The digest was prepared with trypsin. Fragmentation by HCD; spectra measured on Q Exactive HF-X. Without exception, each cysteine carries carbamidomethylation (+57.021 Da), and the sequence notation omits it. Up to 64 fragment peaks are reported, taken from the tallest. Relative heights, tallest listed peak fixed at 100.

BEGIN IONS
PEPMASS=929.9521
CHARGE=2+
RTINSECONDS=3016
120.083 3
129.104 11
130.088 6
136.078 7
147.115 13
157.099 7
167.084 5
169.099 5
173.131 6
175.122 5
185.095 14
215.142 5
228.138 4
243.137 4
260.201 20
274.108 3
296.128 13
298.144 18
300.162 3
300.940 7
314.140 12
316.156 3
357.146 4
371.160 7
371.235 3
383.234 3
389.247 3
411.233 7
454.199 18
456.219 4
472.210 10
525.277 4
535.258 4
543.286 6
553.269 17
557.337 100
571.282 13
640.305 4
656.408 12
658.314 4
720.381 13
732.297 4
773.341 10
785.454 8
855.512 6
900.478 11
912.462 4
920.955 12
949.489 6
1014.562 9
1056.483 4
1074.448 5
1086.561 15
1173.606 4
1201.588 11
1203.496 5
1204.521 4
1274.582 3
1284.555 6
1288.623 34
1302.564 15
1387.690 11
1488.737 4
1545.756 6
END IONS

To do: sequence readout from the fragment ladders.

Precursor m/z = 929.9521, charge = 2+, neutral mass = 1857.890 Da.

Stepping through the y ions from the C-terminus, beginning from water plus a proton (19.018):
y1 147.115: +128.097 = K
y2 260.201: +113.086 = L/I
y3 389.247: +129.046 = E
y5 557.337: +168.090 = a gap consistent with A + P
y6 656.408: +99.071 = V
y7 785.454: +129.046 = E
y8 900.478: +115.024 = D
y9 1086.561: +186.083 = W
y10 1201.588: +115.027 = D
y11 1288.623: +87.035 = S
y12 1387.690: +99.067 = V
y13 1488.737: +101.047 = T
y14 1545.756: +57.019 = G
Between the last y ion and the whole peptide (MH+): 313.14 = a stretch of undetermined residues

b ions in order from the N-terminus, measured from a proton (1.007):
b2 185.095: +184.088 = a gap consistent with P + S
b3 314.140: +129.045 = E
b4 371.160: +57.020 = G
b5 472.210: +101.050 = T
b6 571.282: +99.072 = V
b7 658.314: +87.032 = S
b8 773.341: +115.027 = D
b10 1074.448: +301.107 = a gap consistent with D + W
b11 1203.496: +129.048 = E
b12 1302.564: +99.068 = V

Reading, N- to C-terminus: (184.088 Da)EGTVSDWDEV(168.090 Da)ELK (unresolved stretches are given as masses). Read L as L or I.

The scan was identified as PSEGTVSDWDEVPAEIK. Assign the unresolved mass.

Gap 184.088 -> PS (184.085)
Gap 168.090 -> PA (168.090)
Calculated mass 1857.863 Da; observed 1857.890 Da.

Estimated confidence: very strong
Identified fragments: 147.115 (y1 +K) | 260.201 (y2 +I) | 389.247 (y3 +E) | 557.337 (y5 +PA) | 656.408 (y6 +V) | 785.454 (y7 +E) | 900.478 (y8 +D) | 1086.561 (y9 +W) | 1201.588 (y10 +D) | 1288.623 (y11 +S) | 1387.690 (y12 +V) | 1488.737 (y13 +T) | 1545.756 (y14 +G) | 185.095 (b2 +PS) | 314.140 (b3 +E) | 371.160 (b4 +G) | 472.210 (b5 +T) | 571.282 (b6 +V) | 658.314 (b7 +S) | 773.341 (b8 +D) | 1074.448 (b10 +WD) | 1203.496 (b11 +E) | 1302.564 (b12 +V) | 129.104 (y1-H2O) | 130.088 (y1-NH3) | 371.235 (y3-H2O) | 167.084 (b2-H2O) | 296.128 (b3-H2O) | 454.199 (b5-H2O) | 553.269 (b6-H2O) | 640.305 (b7-H2O) | 1284.555 (b12-H2O) | 157.099 (a2) | 543.286 (a6) | 920.955 (parent-H2O++) | 169.099 (int PA) | 215.142 (int EI-CO) | 243.137 (int EI) | 274.108 (int SEG) | 298.144 (int PAE)